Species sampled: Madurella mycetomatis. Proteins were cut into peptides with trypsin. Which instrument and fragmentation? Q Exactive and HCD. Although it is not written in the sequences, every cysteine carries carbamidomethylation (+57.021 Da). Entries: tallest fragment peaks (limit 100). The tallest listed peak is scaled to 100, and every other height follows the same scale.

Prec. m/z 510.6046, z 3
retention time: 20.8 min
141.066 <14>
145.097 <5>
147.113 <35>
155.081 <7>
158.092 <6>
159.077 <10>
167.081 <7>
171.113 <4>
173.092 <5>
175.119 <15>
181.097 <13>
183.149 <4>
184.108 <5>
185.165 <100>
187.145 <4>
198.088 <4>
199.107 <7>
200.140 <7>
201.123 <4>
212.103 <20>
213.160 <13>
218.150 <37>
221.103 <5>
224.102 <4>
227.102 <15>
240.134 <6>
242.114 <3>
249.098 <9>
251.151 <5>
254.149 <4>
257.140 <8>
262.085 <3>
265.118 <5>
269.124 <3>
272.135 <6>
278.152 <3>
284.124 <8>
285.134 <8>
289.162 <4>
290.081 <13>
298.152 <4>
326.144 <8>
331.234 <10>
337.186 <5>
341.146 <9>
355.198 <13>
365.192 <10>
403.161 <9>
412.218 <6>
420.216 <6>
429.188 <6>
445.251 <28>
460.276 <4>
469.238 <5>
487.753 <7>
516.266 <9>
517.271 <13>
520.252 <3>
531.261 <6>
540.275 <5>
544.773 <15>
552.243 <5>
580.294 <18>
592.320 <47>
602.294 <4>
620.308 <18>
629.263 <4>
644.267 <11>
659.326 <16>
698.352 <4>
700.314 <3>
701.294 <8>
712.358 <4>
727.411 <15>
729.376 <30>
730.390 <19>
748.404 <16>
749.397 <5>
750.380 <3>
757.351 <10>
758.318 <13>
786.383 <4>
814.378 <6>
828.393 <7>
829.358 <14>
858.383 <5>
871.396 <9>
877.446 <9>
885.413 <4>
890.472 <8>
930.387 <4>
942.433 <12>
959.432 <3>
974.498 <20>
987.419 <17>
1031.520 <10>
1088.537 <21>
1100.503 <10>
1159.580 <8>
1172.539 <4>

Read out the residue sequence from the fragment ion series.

Precursor m/z = 510.6046, charge = 3+, neutral mass = 1528.792 Da.

y ladder (C-terminus first), start = water + proton (19.018):
y1 147.113: +128.095 = K
y2 218.150: +71.037 = A
y3 331.234: +113.084 = L/I
y4 460.276: +129.042 = E
y5 620.308: +160.032 = C(+57.02)
y6 748.404: +128.096 = K
y7 877.446: +129.042 = E
y8 974.498: +97.052 = P
y9 1031.520: +57.022 = G
y10 1088.537: +57.017 = G
y11 1159.580: +71.043 = A
Taking the last y ion from MH+ leaves 370.22 = an open gap

Putting the steps together: (370.22 Da)AGGPEKCELAK. This is not a full sequence. Each L may be isoleucine.

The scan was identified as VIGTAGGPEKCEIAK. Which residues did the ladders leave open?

370.22: VIGT, 370.222 by calculation
Total: 1528.792 Da calculated, 1528.792 Da from the precursor.

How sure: high, 99%
Peak assignments: y1 147.113 | a2 185.165 | y2-H2O 200.140 | y2-NH3 201.123 | GGP internal 212.103 | b2 213.160 | y2 218.150 | GPE internal 284.124 | y3 331.234 | PEK-H2O internal 337.186 | GGPE internal 341.146 | PEK internal 355.198 | GPEK internal 412.218 | y4 460.276 | y8++ 487.753 | y9++ 516.266 | KCEI internal 531.261 | y10++ 544.773 | y11++ 580.294 | y5-H2O 602.294 | y5 620.308 | PEKCE internal 644.267 | y13++ 659.326 | y6-H2O 730.390 | y6 748.404 | PEKCEI internal 757.351 | y7 877.446 | y8 974.498 | y9 1031.520 | y10 1088.537 | y11 1159.580